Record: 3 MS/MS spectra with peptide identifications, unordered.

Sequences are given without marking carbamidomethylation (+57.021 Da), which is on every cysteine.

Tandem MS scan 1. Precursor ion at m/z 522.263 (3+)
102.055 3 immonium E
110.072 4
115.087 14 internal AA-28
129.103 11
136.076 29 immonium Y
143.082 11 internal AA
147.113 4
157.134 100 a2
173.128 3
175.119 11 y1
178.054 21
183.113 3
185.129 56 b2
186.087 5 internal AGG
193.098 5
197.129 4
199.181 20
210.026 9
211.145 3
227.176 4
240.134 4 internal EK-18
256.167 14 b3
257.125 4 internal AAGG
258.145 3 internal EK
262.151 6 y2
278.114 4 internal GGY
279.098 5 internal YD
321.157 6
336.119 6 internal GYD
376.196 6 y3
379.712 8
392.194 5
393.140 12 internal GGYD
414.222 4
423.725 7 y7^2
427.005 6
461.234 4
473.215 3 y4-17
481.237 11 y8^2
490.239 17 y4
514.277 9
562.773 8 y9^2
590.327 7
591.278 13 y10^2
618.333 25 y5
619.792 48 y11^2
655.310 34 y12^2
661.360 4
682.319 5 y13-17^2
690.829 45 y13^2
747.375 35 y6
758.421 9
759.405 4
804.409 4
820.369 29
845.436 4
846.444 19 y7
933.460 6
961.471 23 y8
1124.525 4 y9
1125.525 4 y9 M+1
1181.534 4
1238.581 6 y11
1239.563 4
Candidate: ALAAGGYDVEKNNSR
Estimated confidence: very strong, 99%
Bond coverage: 13 of 14

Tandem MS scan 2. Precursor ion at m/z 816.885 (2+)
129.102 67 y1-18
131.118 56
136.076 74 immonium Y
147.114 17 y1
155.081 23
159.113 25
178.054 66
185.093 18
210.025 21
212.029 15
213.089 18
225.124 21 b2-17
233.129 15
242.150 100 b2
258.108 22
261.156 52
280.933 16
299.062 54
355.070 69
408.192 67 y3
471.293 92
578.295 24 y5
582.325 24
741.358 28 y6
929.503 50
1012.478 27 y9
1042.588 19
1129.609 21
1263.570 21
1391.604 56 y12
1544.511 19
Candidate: IQESYGDVYGICTK
Estimated confidence: strong, 90%
Bond coverage: 6 of 13

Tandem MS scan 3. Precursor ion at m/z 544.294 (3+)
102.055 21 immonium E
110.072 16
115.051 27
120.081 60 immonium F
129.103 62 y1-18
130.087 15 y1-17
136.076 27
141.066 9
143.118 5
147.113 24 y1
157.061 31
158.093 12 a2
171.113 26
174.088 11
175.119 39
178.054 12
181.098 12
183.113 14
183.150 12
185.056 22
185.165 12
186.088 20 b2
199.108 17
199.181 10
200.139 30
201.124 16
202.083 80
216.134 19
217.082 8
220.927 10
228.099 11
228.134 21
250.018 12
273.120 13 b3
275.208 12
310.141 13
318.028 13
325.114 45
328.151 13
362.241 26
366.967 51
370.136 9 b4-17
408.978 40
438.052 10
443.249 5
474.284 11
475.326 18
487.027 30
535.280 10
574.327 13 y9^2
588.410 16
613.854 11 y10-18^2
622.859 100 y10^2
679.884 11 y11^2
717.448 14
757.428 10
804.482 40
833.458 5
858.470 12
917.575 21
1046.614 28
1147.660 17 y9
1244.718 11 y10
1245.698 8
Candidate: ANSNPFEVKVNRQK
Estimated confidence: strong, 90%
Bond coverage: 5 of 13; Source protein: Nucleolar protein 14 (NOP14, P78316); Residues: 27-40; Protein's organism: Homo sapiens

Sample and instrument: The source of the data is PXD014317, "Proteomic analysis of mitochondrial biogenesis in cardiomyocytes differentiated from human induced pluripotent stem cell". Organisms in this study: Homo sapiens and Mus musculus. Experimental condition: material: iPSC-derived cardiomyocytes; time: day 12 of differentiation; extract: mitochondria-enriched protein extract. Protein digestion was performed with trypsin. Instrument used: Q Exactive.